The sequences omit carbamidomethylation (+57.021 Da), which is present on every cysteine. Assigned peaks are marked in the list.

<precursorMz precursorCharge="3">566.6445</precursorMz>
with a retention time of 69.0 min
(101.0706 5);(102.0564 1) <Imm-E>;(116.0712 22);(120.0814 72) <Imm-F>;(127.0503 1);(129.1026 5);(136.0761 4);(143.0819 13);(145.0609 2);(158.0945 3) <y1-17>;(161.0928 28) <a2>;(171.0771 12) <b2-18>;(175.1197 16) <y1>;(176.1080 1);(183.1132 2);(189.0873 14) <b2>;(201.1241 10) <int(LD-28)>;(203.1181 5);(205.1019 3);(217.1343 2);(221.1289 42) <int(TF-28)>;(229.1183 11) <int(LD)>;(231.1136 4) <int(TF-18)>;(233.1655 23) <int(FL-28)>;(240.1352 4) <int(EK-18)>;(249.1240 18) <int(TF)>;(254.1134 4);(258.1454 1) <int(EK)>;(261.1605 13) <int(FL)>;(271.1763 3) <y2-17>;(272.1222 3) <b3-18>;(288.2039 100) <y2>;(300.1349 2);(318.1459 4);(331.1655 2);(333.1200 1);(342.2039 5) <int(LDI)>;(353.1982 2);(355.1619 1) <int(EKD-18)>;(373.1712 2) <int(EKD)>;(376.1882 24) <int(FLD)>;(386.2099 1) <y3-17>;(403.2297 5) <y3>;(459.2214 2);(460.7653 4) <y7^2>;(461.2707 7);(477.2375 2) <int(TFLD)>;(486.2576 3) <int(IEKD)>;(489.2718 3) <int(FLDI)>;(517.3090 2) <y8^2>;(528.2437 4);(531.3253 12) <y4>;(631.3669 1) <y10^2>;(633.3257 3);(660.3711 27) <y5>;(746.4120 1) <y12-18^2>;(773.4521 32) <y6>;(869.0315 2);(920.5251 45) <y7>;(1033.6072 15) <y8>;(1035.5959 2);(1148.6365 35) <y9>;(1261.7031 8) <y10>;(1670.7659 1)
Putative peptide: TSTFLDIFIEKDIR (near certain, 99%)
Molecular formula: C78H124N18O24 | Bond coverage: 11 of 13 | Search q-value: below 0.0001 | Source protein: Formate acetyltransferase (pflB, A0AAE6IX37) | Protein positions: 271-284 | Measured neutral mass: 1696.912 Da | Residues whose order the peaks leave open: T1-S2, T3-F4

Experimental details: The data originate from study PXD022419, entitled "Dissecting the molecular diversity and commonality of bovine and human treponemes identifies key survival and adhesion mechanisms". Sample conditions: material: cell pellet. Proteins were digested with trypsin. These spectra were measured on Q Exactive.